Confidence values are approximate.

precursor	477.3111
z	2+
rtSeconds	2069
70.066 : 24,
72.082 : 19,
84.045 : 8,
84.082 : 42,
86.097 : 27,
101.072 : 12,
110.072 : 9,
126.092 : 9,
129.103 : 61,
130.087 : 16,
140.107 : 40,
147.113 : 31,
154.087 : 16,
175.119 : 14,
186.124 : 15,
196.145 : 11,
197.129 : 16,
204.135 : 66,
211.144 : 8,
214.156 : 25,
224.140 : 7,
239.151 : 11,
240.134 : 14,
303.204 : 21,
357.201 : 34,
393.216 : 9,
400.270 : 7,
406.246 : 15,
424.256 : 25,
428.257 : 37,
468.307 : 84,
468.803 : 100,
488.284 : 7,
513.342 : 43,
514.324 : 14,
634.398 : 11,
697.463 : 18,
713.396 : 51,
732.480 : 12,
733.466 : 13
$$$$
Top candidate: QKK[Propionyl]PLVGK (0.90)
Calculated monoisotopic mass: 952.6070 Da
Explained intensity: 68%
Bonds covered: 5 of 7
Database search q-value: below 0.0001
Source protein: Large ribosomal subunit protein uL4 (RPL4, P36578)
Organism: Homo sapiens
Observed mass: 952.608 Da
Residues the ladder does not order: Q1-K2, P4-L5
Annotated peaks: 468.803 [p-NH3++]; 468.307 [p-H2O++]; 204.135 [y(2)+]; 129.103 [y(1)-H2O+]; 513.342 [y(5)+]; 84.082 [imm. K-NH3]; 147.113 [y(1)+]; 86.097 [imm. L/I]; 424.256 [b(3)-NH3+]; 70.066 [imm. P]; 303.204 [y(3)+]; 72.082 [imm. V]; 697.463 [y(6)+]; 130.087 [y(1)-NH3+]; 186.124 [y(2)-H2O+]; 240.134 [b(2)-NH3+]; 733.466 [b(6)-NH3+]; 732.480 [b(6)-H2O+]; 101.072 [a(1)+]; 634.398 [b(5)-NH3+]; 239.151 [b(2)-H2O+]; 211.144 [internal PL]; 84.045 [imm. Q-NH3]

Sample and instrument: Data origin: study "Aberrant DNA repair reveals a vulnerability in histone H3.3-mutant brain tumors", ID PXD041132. This sample is of Homo sapiens origin. Total extracts run on SDS-PAGE; histone and SNAP-H3.3 bands excised, propionylated, trypsin digested, C8 StageTip cleaned; C18 nanoLC 50-min gradient, Q Exactive HF DDA top10. Conditions of this sample: strain: U2OS; material: cells (histone gel bands from total extract). The sample was digested using trypsin. Instrument = Q Exactive HF; fragmentation = HCD.